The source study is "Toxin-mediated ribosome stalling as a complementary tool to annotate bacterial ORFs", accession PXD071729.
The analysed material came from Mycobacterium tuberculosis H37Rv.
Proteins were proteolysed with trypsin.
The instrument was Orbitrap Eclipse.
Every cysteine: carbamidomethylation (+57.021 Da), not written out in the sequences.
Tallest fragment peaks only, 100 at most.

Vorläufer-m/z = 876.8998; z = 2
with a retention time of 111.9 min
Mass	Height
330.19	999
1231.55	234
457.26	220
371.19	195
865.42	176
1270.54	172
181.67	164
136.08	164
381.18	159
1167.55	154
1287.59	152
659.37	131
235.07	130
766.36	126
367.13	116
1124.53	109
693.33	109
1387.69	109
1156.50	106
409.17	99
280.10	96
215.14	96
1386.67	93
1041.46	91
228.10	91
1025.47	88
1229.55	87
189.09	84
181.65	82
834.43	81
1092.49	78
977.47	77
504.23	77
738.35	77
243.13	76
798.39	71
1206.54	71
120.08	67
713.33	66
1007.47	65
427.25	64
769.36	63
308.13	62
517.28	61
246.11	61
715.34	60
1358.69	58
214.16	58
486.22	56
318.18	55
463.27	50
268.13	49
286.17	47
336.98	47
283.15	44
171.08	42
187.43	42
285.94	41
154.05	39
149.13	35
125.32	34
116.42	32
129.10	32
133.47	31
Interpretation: TSGYLPGPHDVYVSM[Oxidation]N
Conf.: secure, 99%
Other candidates: none found
Mods: oxidation on M15
Error: +1.5 ppm
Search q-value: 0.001
Taxon: Mycobacterium tuberculosis
Residues whose order the peaks leave open: T1-S2, P6-D10, M15-N16
Fragment matches: 136.08 [imm Y] | 171.08 [b2-H2O] | 189.09 [b2] | 228.10 [b3-H2O] | 246.11 [b3] | 280.10 [y2] | 308.13 [internal SGY] | 367.13 [y3] | 381.18 [a4] | 409.17 [b4] | 504.23 [b10-H2O(2+)] | 1025.47 [b10] | 1124.53 [b11] | 1167.55 [y11-CH4SO] | 1231.55 [y11] | 1287.59 [b12] | 1386.67 [b13] | 1387.69 [b13 13C]